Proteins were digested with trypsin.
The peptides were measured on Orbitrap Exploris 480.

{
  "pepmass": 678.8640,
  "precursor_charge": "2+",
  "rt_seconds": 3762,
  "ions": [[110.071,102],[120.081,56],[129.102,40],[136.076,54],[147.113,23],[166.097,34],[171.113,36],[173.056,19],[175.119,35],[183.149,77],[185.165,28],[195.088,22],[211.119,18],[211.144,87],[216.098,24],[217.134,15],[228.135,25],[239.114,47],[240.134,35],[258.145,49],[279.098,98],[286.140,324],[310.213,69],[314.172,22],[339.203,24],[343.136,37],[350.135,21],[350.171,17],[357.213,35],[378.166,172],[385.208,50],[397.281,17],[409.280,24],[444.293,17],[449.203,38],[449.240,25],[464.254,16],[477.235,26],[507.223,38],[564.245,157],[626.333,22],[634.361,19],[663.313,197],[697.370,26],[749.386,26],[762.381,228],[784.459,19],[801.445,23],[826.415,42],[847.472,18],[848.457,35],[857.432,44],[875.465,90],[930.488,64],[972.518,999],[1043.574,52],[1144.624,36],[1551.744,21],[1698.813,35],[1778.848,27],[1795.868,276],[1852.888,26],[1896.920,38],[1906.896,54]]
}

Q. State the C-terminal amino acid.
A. Lysine, written K.

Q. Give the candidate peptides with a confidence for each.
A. GDLVPLVVGC[+57.0215]AEK - 99%

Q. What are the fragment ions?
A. y1-H2O+ (129.102), y1+ (147.113), b2+ (173.056), internal PL-CO (183.149), internal PL (211.144), a3+ (258.145), b3+ (286.140), internal LVP (310.213), a4+ (357.213), b4+ (385.208), internal VPLV (409.280), b5-H2O+ (464.254), y4+ (507.223), y5+ (564.245), internal PLVVGC[+57.0215] (626.333), y6+ (663.313), y7+ (762.381), y8+ (875.465), y9+ (972.518)

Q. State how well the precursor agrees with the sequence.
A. The calculated m/z is 678.8632, so the error is +1.1 ppm.

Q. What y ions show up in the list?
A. y1, y4, y5, y6, y7, y8 and y9.